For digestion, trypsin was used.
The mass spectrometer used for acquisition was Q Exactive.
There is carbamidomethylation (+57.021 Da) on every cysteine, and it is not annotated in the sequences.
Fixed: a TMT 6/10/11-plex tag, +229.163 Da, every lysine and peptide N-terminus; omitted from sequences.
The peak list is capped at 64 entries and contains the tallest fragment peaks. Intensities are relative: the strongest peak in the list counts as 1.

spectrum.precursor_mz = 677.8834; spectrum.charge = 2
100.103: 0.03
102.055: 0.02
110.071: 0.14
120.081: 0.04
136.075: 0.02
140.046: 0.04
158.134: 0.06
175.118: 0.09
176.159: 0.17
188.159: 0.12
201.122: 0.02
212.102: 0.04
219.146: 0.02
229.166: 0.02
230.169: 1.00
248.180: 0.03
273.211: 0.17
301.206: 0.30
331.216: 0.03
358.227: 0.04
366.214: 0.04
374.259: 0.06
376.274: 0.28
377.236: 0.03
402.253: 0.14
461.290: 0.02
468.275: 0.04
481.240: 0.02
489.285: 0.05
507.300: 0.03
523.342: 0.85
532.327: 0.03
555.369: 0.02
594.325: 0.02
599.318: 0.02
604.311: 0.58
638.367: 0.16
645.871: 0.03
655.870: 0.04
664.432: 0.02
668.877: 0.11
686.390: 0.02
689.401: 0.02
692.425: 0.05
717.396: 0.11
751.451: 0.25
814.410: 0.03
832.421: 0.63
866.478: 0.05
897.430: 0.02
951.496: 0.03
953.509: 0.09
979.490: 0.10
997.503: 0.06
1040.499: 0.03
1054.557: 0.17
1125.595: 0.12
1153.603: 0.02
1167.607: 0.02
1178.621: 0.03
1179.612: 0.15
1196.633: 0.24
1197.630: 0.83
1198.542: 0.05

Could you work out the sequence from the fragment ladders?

Precursor m/z 677.8834 at 2+ works out to 1353.752 Da neutral mass.

y fragments, read from the C-terminus, starting with one water and one proton (19.018):
y1 376.274: +357.256 = K(+229.16)
y2 523.342: +147.068 = F
y3 638.367: +115.025 = D
y4 751.451: +113.084 = L/I
y5 866.478: +115.027 = D
y6 953.509: +87.031 = S
y7 1054.557: +101.048 = T
MH+ minus the last y ion: 300.20 = A with the terminal +229.16

From the N-terminus, the b series, with one proton (1.007) as its origin:
b1 301.206: +300.199 = A with the terminal +229.16
b2 402.253: +101.047 = T
b3 489.285: +87.032 = S
b4 604.311: +115.026 = D
b5 717.396: +113.085 = L/I
b6 832.421: +115.025 = D
b7 979.490: +147.069 = F
From the last b ion to the whole peptide (MH+ - H2O): 357.26 = K(+229.16)

The matching sequence is ATSDIDFK, which has a calculated mass of 1353.755 Da. Telling L from I takes more than these masses.

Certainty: very strong
Fragment annotation:
- 376.274: y1
- 523.342: y2
- 638.367: y3
- 751.451: y4
- 866.478: y5
- 953.509: y6
- 1054.557: y7
- 301.206: b1
- 402.253: b2
- 489.285: b3
- 604.311: b4
- 717.396: b5
- 832.421: b6
- 979.490: b7
- 814.410: b6-H2O
- 273.211: a1
- 374.259: a2
- 461.290: a3
- 689.401: a5
- 951.496: a7
- 668.877: prec-H2O 2+
- 120.081: imm F
- 230.169: cleaved tag